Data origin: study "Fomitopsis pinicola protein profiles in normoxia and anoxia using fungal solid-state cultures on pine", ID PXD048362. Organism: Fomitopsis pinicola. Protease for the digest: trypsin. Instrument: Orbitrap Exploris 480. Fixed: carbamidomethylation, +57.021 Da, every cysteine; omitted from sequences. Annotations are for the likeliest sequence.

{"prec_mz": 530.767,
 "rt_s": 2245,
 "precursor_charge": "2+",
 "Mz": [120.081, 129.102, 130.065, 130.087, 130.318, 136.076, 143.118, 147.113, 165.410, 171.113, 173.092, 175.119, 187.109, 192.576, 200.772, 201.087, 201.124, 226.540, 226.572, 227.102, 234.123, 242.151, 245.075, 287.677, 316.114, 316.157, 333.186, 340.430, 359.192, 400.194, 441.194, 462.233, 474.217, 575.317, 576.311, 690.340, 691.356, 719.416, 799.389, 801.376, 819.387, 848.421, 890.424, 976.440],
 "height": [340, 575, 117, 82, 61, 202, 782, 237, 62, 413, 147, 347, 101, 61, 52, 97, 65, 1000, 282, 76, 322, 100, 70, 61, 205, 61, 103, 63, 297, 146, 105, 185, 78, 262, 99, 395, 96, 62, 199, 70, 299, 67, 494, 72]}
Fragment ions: 175.119 y1+ +R, 333.186 y3+ +TG, 462.233 y4+ +E, 575.317 y5+ +I, 690.340 y6+ +D, 819.387 y7+ +E, 890.424 y8+ +A, 171.113 b2+ +GI, 242.151 b3+ +A, 801.376 y7-H2O+, 143.118 a2+, 316.114 int AED
Suggested sequence: GIAEDIETGR (99%)
PTMs: none
Elemental formula: C43H73N13O18
Explained intensity: 41%
Cleavages seen: 7 of 9